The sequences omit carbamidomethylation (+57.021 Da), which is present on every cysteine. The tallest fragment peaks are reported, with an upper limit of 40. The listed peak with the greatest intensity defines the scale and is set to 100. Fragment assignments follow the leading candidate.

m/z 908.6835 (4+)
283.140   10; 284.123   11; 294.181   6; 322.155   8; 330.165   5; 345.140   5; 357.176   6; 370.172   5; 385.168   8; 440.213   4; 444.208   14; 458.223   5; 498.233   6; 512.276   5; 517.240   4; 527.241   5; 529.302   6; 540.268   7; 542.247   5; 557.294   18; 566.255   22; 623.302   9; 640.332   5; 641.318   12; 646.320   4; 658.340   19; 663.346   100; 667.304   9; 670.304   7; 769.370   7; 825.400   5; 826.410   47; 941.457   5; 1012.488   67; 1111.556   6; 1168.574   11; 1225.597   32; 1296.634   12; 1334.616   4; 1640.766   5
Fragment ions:
283.140  PAN internal
284.123  PAD internal
294.181  y2
330.165  b3
345.140  TNE internal
357.176  IEN internal
370.172  PNSA internal
385.168  TPAD internal
444.208  b4
458.223  ENIT internal
498.233  y8-NH3^2+
517.240  PNSAF internal
529.302  a5
540.268  b5-NH3
542.247  PDSIE internal
557.294  b5
566.255  PADPAN internal
640.332  b6-H2O
641.318  b6-NH3
646.320  y6-NH3
658.340  b6
663.346  y6
670.304  PDSIEQ internal
826.410  y7
941.457  b9
1012.488  y8
1111.556  y9
1168.574  y10
1225.597  y11
1296.634  y12
1640.766  y15
Possible identities:
1. SIENITPADPANPDSIEQVTNEAGGVWYPNSAFK - fairly confident
Mods: none; Molecular formula: C160H239N41O56; Backbone bonds with an ion: 14 of 33; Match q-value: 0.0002; Observed mass: 3630.705 Da

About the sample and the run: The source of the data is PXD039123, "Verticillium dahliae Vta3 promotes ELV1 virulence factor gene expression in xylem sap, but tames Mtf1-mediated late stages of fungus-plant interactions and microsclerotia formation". This one is from Verticillium dahliae JR2. Recorded for this sample: strain: JR2; material: mycelium; medium: potato dextrose medium; time: 5 days growth; extract: GFP-Trap pull-down eluate. Digested with trypsin. Mass spectrometer used: Q Exactive HF. Where isotope peaks gave a fragment's charge, it was converted to its singly charged m/z.